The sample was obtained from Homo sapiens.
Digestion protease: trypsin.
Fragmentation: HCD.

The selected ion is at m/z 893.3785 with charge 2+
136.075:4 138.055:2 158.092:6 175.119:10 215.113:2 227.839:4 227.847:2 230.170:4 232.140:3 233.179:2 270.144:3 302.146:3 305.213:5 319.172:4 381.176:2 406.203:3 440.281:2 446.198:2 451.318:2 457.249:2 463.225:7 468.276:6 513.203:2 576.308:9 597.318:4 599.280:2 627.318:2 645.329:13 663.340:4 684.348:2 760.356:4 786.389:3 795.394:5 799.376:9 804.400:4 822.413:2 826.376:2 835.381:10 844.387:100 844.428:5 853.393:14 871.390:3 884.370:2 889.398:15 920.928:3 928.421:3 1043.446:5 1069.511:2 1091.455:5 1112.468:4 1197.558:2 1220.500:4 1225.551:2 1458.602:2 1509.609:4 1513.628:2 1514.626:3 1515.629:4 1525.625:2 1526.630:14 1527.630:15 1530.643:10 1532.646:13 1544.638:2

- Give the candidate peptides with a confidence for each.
  [TMTpro]-YESDEDS[Phospho]LGSSGR
ID confidence: firm

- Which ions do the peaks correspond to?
  immonium Y 136.075 | y1-NH3 158.092 | y1 175.119 | y2-NH3 215.113 | y2 232.140 | y3-NH3 302.146 | cleaved tag 305.213 | y3 319.172 | y4 406.203 | a1 440.281 | y5-NH3 446.198 | y5 463.225 | b1 468.276 | y6 576.308 | b2 597.318 | y7-H3PO4 645.329 | b3 684.348 | y8-H3PO4 760.356 | b4 799.376 | precursor-H3PO4++ 844.387 | precursor-H2O++ 884.370 | y9-H3PO4 889.398 | b5 928.421 | b6 1043.446 | y11-H3PO4 1091.455 | b7-H3PO4 1112.468 | y12-H3PO4 1220.500 | b8-H3PO4 1225.551

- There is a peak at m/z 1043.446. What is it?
  The ion at m/z 1043.446 is b6, corresponding to the first 6 residues (YESDED), charge 1+.

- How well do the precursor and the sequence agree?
  The mass error is -0.1 ppm, as the calculated m/z is 893.3786.

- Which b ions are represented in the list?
  b1, b2, b3, b4, b5 and b6.